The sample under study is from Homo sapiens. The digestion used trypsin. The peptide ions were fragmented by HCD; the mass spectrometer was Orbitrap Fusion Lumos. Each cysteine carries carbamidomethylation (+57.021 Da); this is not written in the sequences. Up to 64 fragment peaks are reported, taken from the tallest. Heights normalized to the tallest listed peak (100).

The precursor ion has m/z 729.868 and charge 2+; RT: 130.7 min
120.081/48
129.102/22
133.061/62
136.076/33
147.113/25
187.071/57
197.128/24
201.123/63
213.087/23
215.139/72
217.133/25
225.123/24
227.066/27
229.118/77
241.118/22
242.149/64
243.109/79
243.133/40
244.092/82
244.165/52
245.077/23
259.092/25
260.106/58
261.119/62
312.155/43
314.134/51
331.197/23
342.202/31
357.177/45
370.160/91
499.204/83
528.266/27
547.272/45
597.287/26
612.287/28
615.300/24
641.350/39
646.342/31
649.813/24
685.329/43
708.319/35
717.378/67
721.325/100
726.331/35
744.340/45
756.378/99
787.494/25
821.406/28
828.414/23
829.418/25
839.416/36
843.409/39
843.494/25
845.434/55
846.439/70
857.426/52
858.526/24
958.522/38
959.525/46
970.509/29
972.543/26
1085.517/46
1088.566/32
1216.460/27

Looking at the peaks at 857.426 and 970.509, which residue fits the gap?
That is a gap of 113.083, so it matches leucine or isoleucine (L/I) (residue mass 113.084).

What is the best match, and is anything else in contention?
EISPDTTLLDLQN
Probability: 0.99

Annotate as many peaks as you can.
133.061 = y1 | 261.119 = y2 | 243.133 = b2 | 744.340 = b7 | 857.426 = b8 | 970.509 = b9 | 243.109 = y2-H2O | 244.092 = y2-NH3 | 357.177 = y3-NH3 | 225.123 = b2-H2O | 312.155 = b3-H2O | 726.331 = b7-H2O | 839.416 = b8-H2O | 215.139 = a2 | 314.134 = internal PDT | 342.202 = internal LLD | 528.266 = internal PDTTL | 641.350 = internal PDTTLL

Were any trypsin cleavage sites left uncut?
No missed cleavages.